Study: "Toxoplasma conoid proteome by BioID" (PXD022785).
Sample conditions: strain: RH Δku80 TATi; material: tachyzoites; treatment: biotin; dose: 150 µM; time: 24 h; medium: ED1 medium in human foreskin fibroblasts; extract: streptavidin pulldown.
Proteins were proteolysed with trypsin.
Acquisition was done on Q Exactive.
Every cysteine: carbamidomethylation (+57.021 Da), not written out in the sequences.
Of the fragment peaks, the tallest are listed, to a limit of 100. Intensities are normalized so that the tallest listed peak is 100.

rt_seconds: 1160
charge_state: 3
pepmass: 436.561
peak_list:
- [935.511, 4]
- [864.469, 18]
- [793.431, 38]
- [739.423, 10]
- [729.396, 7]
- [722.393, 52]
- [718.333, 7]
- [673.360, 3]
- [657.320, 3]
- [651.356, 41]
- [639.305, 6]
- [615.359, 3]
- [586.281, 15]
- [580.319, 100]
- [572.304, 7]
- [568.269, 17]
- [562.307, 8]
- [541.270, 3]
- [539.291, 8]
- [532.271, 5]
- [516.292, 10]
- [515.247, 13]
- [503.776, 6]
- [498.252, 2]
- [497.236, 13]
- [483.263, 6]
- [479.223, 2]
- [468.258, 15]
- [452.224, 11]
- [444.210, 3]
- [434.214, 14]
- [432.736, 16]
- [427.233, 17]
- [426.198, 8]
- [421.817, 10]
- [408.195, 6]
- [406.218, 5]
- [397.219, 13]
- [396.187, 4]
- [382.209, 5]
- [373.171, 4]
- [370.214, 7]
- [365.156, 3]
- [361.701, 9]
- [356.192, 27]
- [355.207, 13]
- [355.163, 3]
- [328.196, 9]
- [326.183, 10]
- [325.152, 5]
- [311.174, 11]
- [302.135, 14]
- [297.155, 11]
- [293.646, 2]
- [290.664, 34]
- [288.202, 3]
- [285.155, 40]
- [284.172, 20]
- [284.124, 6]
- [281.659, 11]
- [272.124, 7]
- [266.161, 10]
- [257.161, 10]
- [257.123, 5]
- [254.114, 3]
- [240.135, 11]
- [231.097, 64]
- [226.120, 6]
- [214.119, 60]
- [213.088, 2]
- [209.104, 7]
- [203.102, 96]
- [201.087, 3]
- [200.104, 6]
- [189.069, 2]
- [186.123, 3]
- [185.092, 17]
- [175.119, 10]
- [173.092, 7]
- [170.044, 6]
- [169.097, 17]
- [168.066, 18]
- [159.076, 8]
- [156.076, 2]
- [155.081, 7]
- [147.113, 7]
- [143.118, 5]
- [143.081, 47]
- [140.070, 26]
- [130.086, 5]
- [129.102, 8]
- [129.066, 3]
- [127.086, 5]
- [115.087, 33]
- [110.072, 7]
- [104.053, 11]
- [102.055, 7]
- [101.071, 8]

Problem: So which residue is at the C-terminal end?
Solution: K, that is, lysine.

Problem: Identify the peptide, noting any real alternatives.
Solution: TEAAAAAAAPQAHK (99%)

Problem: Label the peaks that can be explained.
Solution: y5 580.319; a2 203.102; b2 231.097; int. AAA 214.119; y7 722.393; y6 651.356; int. AAAA 285.155; y8 793.431; y5^2+ 290.664; y2 284.172; y9 864.469; int. AP 169.097; b7-H2O 568.269; y9^2+ 432.736; b7 586.281; y10^2+ 468.258; b3 302.135; int. PQAH 434.214; y3 355.207; b6-H2O 497.236; y8^2+ 397.219; b6 515.247; int. AAAP 311.174; int. AAP 240.135; int. APQ 297.155; y2-H2O 266.161; y6^2+ 326.183; y7^2+ 361.701; b5-H2O 426.198; y12^2+ 539.291; imm. Q 101.071; y1-H2O 129.102; imm. H 110.072; y1 147.113; int. AH 209.104; int. EA-CO 173.092; int. EAA 272.124; imm. E 102.055; y11^2+ 503.776; b3-H2O 284.124; b8-H2O 639.305; int. QA 200.104; int. PQ 226.120; y4 483.263; y1-NH3 130.086; b4 373.171; y10 935.511; int. EA 201.087; b4-H2O 355.163; int. EAA-H2O 254.114; b8 657.320; b5 444.210; b2-H2O 213.088
Apparently also in the isolation window: AANVQNVR (2+), giving b2 143.081; y1 175.119; b3 257.123; b4 356.192; y4 516.292; y5 615.359; y6 729.396